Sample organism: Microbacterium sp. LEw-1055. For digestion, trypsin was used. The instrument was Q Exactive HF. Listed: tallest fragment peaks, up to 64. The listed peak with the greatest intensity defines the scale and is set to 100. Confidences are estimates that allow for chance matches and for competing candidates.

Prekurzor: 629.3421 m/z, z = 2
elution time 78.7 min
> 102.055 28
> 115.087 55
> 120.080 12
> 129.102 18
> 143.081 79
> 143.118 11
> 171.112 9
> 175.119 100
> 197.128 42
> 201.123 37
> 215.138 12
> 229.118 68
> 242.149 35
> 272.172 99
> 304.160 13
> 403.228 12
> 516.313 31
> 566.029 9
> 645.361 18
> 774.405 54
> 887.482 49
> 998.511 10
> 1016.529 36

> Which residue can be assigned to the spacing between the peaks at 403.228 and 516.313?
The difference is 113.085, which corresponds to leucine or isoleucine (L/I), residue mass 113.084.

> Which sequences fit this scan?
AAVELEELVER, 90%

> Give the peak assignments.
y1 175.12, y2 304.16, y3 403.23, y4 516.31, y5 645.36, y6 774.41, y7 887.48, y8 1016.53, b2 143.08, b3 242.15, y8-H2O 998.51, a2 115.09, int. AV-CO 143.12, int. AV 171.11, int. VE-CO 201.12, int. VE 229.12, immonium E 102.06

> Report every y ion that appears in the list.
y1, y2, y3, y4, y5, y6, y7 and y8.

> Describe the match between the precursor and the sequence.
We calculate m/z 629.3379, so the error is +6.7 ppm.

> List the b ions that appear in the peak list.
b2 and b3.